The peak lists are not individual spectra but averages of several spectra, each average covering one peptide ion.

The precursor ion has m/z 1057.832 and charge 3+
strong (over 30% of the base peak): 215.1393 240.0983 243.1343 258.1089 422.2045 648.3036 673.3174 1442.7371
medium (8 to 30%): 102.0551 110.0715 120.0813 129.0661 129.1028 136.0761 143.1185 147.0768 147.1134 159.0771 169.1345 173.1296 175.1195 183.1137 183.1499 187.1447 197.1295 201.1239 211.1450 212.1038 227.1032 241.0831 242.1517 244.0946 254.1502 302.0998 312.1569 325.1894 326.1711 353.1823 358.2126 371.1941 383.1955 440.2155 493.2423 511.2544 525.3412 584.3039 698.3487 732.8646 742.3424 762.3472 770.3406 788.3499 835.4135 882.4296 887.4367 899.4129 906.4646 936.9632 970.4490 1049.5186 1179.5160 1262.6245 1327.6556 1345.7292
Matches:
- EQLSALMDGETLDSELLNELAHNPEM[Oxidation]QK, 0.90
Formula: C132H215N35O51S2
Calculated mass: 3170.4748 Da
Cleavages seen: 9 of 27
Organism: Escherichia coli
Order not fixed by the main ion series: E1-Q2, S4-E10, T11-L20, P24-E25, M26-Q27
Assigned peaks: 147.1134 (y1), 422.2045 (y3), 648.3036 (y5), 762.3472 (y6), 899.4129 (y7), 970.4490 (y8), 1049.5186 (y18^2), 258.1089 (b2), 371.1941 (b3), 1262.6245 (b23^2), 129.1028 (y1-18), 358.2126 (y3-64), 584.3039 (y5-64), 698.3487 (y6-64), 835.4135 (y7-64), 240.0983 (b2-18), 241.0831 (b2-17), 353.1823 (b3-18), 440.2155 (b4-18), 511.2544 (b5-18), 102.0551 (a1), 302.0998 (internal DGE), 110.0715 (immonium H)

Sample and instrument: The material is from Escherichia coli. The experiment used HCD for fragmentation.